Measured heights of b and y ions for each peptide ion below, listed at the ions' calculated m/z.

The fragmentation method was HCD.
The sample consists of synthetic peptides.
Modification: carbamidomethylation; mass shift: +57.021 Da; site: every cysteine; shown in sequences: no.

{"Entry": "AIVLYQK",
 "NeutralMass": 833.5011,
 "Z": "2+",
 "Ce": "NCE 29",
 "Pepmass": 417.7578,
 "ms2": [[763.471, 30, "y6"], [650.387, 999, "y5"], [551.319, 430, "y4"], [438.235, 460, "y3"], [325.697, 20, "y5^2+"], [284.197, 90, "b3"], [275.171, 220, "y2"], [185.128, 490, "b2"], [147.113, 60, "y1"]]}

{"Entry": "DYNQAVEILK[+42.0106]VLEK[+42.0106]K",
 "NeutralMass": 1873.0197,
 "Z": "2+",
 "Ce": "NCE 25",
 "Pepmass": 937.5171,
 "ms2": [[1727.921, 10, "b14"], [1595.937, 20, "y13"], [1557.816, 20, "b13"], [1481.894, 90, "y12"], [1428.773, 80, "b12"], [1353.835, 450, "y11"], [1315.689, 180, "b11"], [1282.798, 679, "y10"], [1216.621, 160, "b10"], [1183.730, 999, "y9"], [1054.687, 350, "y8"], [1046.515, 160, "b9"], [941.603, 519, "y7"], [933.431, 210, "b8"], [828.519, 480, "y6"], [820.347, 160, "b7"], [798.472, 70, "y13^2+"], [741.451, 50, "y12^2+"], [691.305, 290, "b6"], [658.413, 340, "y5"], [592.236, 529, "b5"], [559.345, 440, "y4"], [521.199, 220, "b4"], [446.261, 480, "y3"], [393.140, 100, "b3"], [317.218, 240, "y2"], [279.098, 90, "b2"], [147.113, 90, "y1"]]}

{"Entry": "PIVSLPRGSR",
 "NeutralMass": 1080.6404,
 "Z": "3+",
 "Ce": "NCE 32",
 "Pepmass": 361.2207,
 "ms2": [[772.442, 50, "y7"], [572.326, 50, "y5"], [492.801, 609, "y9^2+"], [436.259, 999, "y8^2+"], [386.725, 210, "y7^2+"], [343.209, 40, "y6^2+"], [319.172, 50, "y3"], [286.667, 80, "y5^2+"], [211.144, 70, "b2"], [175.119, 70, "y1"]]}

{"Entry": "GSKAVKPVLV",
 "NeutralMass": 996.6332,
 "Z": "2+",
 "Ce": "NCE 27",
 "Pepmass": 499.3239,
 "ms2": [[880.561, 353, "b9"], [767.477, 588, "b8"], [725.492, 646, "y7"], [654.455, 353, "y6"], [571.356, 118, "b6"], [555.386, 294, "y5"], [470.813, 59, "y9^2+"], [443.261, 764, "b5"], [440.784, 764, "b9^2+"], [427.292, 999, "y4"], [384.242, 118, "b8^2+"], [344.193, 294, "b4"], [273.156, 176, "b3"], [231.170, 529, "y2"], [118.086, 176, "y1"]]}

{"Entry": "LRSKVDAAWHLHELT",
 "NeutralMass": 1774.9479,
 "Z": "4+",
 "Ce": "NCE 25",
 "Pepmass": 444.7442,
 "ms2": [[772.410, 90, "b13^2+"], [707.889, 40, "b12^2+"], [639.359, 60, "b11^2+"], [596.791, 20, "y10^2+"], [582.817, 40, "b10^2+"], [552.970, 290, "b14^3+"], [539.277, 10, "y9^2+"], [515.276, 999, "b13^3+"], [514.288, 10, "b9^2+"], [485.319, 30, "b4"], [472.262, 210, "b12^3+"], [421.248, 10, "b8^2+"], [388.881, 20, "b10^3+"], [385.730, 10, "b7^2+"], [350.211, 40, "b6^2+"], [292.698, 30, "b5^2+"], [233.150, 30, "y2"], [120.066, 220, "y1"]]}

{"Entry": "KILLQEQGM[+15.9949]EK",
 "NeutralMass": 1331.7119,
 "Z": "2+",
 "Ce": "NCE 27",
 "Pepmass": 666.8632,
 "ms2": [[1204.624, 290, "y10"], [1186.614, 90, "b10"], [1091.540, 999, "y9"], [978.456, 559, "y8"], [865.372, 569, "y7"], [853.514, 90, "b7"], [737.313, 380, "y6"], [725.456, 120, "b6"], [608.271, 170, "y5"], [593.810, 110, "b10^2+"], [480.212, 110, "y4"], [468.354, 170, "b4"], [355.270, 140, "b3"], [242.186, 250, "b2"], [147.113, 170, "y1"]]}

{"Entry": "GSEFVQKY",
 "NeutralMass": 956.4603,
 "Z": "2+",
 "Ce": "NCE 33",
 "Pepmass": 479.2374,
 "ms2": [[813.414, 90, "y6"], [776.394, 80, "b7"], [684.372, 370, "y5"], [537.303, 370, "y4"], [438.235, 300, "y3"], [310.176, 929, "y2"], [274.103, 200, "b3"], [182.081, 999, "y1"], [145.061, 310, "b2"]]}

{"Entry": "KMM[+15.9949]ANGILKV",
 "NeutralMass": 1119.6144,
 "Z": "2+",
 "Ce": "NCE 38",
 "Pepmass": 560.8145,
 "ms2": [[875.448, 190, "b8"], [861.486, 48, "y8"], [762.364, 476, "b7"], [714.451, 48, "y7"], [649.280, 476, "b6"], [592.258, 95, "b5"], [529.371, 48, "y5"], [478.215, 95, "b4"], [407.178, 95, "b3"], [359.265, 143, "y3"], [260.143, 95, "b2"], [246.181, 999, "y2"], [118.086, 95, "y1"]]}

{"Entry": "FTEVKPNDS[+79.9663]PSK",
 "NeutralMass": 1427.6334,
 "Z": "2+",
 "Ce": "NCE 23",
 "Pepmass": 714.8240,
 "ms2": [[1282.535, 50, "b11"], [1180.525, 120, "y10"], [1098.450, 80, "b9"], [1051.482, 190, "y9"], [952.414, 420, "y8"], [931.452, 320, "b8"], [824.319, 999, "y7"], [641.290, 260, "y11^2+"], [605.329, 160, "b5"], [590.766, 270, "y10^2+"], [526.245, 100, "y9^2+"], [498.196, 360, "y4"], [477.234, 490, "b4"], [378.166, 350, "b3"], [331.198, 300, "y3"], [249.123, 150, "b2"], [147.113, 60, "y1"]]}

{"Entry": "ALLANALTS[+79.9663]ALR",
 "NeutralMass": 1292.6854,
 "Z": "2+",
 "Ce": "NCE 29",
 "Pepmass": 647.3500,
 "ms2": [[1109.571, 250, "y10"], [996.487, 609, "y9"], [925.450, 599, "y8"], [811.407, 350, "y7"], [740.370, 410, "y6"], [627.286, 210, "y5"], [555.289, 130, "y10^2+"], [554.330, 190, "b6"], [526.238, 130, "y4"], [498.747, 40, "y9^2+"], [483.293, 80, "b5"], [463.229, 50, "y8^2+"], [369.250, 140, "b4"], [359.240, 80, "y3"], [298.213, 719, "b3"], [288.203, 90, "y2"], [185.128, 999, "b2"], [175.119, 420, "y1"]]}